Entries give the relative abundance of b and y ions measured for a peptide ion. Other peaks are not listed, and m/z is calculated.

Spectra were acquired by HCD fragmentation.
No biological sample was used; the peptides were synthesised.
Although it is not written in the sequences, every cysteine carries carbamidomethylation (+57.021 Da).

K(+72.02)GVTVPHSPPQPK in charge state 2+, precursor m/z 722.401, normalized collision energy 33
```text
  566.330 / 100 (y5)
  469.277 / 28 (y4)
  372.224 / 18 (y3)
  1087.589 / 16 (y10)
  147.113 / 16 (y1)
  258.145 / 12 (b2)
  975.526 / 4 (b9)
  244.166 / 4 (y2)
  544.298 / 3 (y10++)
  439.740 / 3 (b8++)
```

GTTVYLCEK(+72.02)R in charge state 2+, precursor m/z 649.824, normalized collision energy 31
```text
  175.119 / 100 (y1)
  260.124 / 75 (b3)
  504.278 / 71 (y3)
  375.235 / 70 (y2)
  359.193 / 39 (b4)
  159.076 / 28 (b2)
  522.256 / 5 (b5)
  1039.524 / 4 (y7)
  635.340 / 3 (b6)
  795.371 / 1 (b7)
  1241.620 / 1 (y9)
```

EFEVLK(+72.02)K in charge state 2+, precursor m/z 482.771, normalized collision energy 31
```text
  460.313 / 100 (y3)
  347.229 / 80 (y2)
  559.381 / 53 (y4)
  147.113 / 45 (y1)
  688.424 / 44 (y5)
  277.118 / 15 (b2)
  835.492 / 7 (y6)
  406.161 / 4 (b3)
  505.229 / 2 (b4)
  818.429 / 2 (b6)
  280.194 / 1 (y4++)
```

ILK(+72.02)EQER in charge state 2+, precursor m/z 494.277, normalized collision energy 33
```text
  761.379 / 100 (y5)
  874.463 / 43 (y6)
  561.263 / 41 (y4)
  432.220 / 13 (y3)
  437.735 / 9 (y6++)
  175.119 / 9 (y1)
  381.193 / 8 (y5++)
  227.175 / 7 (b2)
  427.292 / 4 (b3)
  304.162 / 3 (y2)
```

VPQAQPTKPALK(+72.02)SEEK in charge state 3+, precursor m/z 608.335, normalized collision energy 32
```text
  487.264 / 100 (y8++)
  973.520 / 80 (y8)
  805.430 / 48 (y6)
  813.938 / 46 (y14++)
  147.113 / 45 (y1)
  749.909 / 44 (y13++)
  862.465 / 44 (y15++)
  650.361 / 35 (y11++)
  276.155 / 34 (y2)
  524.283 / 31 (b5)
  876.467 / 26 (y7)
  1299.715 / 24 (y11)
  197.128 / 24 (b2)
  692.346 / 16 (y5)
  714.391 / 15 (y12++)
  396.224 / 11 (b4)
  722.383 / 9 (b7)
  203.103 / 8 (y3++)
  325.187 / 6 (b3)
  551.311 / 6 (y9++)
  850.478 / 5 (b8)
  601.835 / 5 (y10++)
  1101.615 / 4 (y9)
  666.388 / 3 (b12++)
  509.788 / 3 (b10++)
  346.677 / 2 (y5++)
  1131.652 / 2 (b11)
  1202.663 / 1 (y10)
```

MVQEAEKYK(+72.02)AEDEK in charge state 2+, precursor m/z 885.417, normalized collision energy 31
```text
  488.217 / 100 (b4)
  591.262 / 99 (y5)
  1282.616 / 85 (y10)
  359.175 / 79 (b3)
  770.362 / 78 (y12++)
  791.378 / 73 (y6)
  276.155 / 72 (y2)
  1082.536 / 62 (y8)
  231.116 / 56 (b2)
  147.113 / 53 (y1)
  1211.579 / 38 (y9)
  688.297 / 37 (b6)
  1411.659 / 35 (y11)
  954.441 / 32 (y7)
  1494.678 / 28 (b12)
  706.333 / 26 (y11++)
  606.293 / 25 (y9++)
  1179.571 / 22 (b9)
  391.182 / 19 (y3)
  819.896 / 19 (y13++)
  520.225 / 17 (y4)
  625.808 / 15 (b10++)
  1539.717 / 10 (y12)
  1638.786 / 8 (y13)
  979.455 / 4 (b8)
```

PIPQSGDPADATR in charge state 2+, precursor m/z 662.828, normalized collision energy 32
```text
  557.760 / 100 (y11++)
  630.321 / 93 (y6)
  889.401 / 63 (y9)
  1114.512 / 58 (y11)
  175.119 / 52 (y1)
  347.204 / 18 (y3)
  211.144 / 16 (b2)
  802.369 / 15 (y8)
  614.302 / 15 (y12++)
  1017.460 / 9 (y10)
  695.336 / 8 (b7)
  745.348 / 7 (y7)
  315.664 / 6 (y6++)
  509.233 / 5 (y10++)
  276.167 / 4 (y2)
  1227.596 / 2 (y12)
```

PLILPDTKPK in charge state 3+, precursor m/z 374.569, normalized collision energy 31
```text
  211.144 / 100 (b2)
  324.228 / 96 (b3)
  244.166 / 84 (y2)
  237.158 / 73 (y4++)
  343.198 / 72 (y6++)
  437.312 / 54 (b4)
  685.388 / 51 (y6)
  473.308 / 32 (y4)
  147.113 / 29 (y1)
  588.335 / 27 (y5)
  399.740 / 18 (y7++)
  372.261 / 14 (y3)
  649.392 / 12 (b6)
  798.472 / 8 (y7)
  456.282 / 6 (y8++)
  534.365 / 1 (b5)
  512.824 / 1 (y9++)
  911.556 / 1 (y8)
  439.771 / 1 (b8++)
```

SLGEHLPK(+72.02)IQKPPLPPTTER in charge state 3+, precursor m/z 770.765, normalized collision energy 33
```text
  1007.552 / 100 (y9)
  504.280 / 74 (y9++)
  700.362 / 43 (y6)
  910.499 / 38 (y8)
  637.330 / 33 (b6)
  350.685 / 21 (y6++)
  1047.583 / 18 (b9)
  837.483 / 18 (y14++)
  934.499 / 18 (b8)
  1175.642 / 17 (b10)
  524.246 / 13 (b5)
  1303.737 / 10 (b11)
  175.119 / 9 (y1)
  734.383 / 8 (b7)
  603.310 / 7 (y5)
  1135.647 / 6 (y10)
  813.446 / 6 (y7)
  1055.586 / 6 (y18++)
  201.123 / 6 (b2)
  700.898 / 6 (b12++)
  455.753 / 5 (y8++)
  894.025 / 4 (y15++)
  467.753 / 4 (b8++)
  1263.706 / 4 (y11)
  258.145 / 3 (b3)
  962.554 / 3 (y16++)
  1673.958 / 2 (y14)
  1376.790 / 2 (y12)
  749.425 / 2 (b13++)
  304.162 / 1 (y2)
```

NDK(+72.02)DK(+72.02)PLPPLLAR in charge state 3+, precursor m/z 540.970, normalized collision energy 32
```text
  666.430 / 100 (y6)
  569.377 / 32 (y5)
  333.719 / 25 (y6++)
  745.336 / 24 (b5)
  175.119 / 15 (y1)
  545.220 / 12 (b4)
  421.698 / 9 (b6++)
  430.193 / 9 (b3)
  285.192 / 7 (y5++)
  373.172 / 7 (b5++)
  842.389 / 6 (b6)
  955.473 / 3 (b7)
  230.077 / 2 (b2)
  876.567 / 2 (y8)
  478.240 / 2 (b7++)
  472.324 / 2 (y4)
  359.240 / 2 (y3)
  688.377 / 2 (b11++)
  246.156 / 2 (y2)
  779.514 / 1 (y7)
  526.767 / 1 (b8++)
  696.417 / 1 (y11++)
  273.114 / 1 (b4++)
  1052.526 / 1 (b8)
```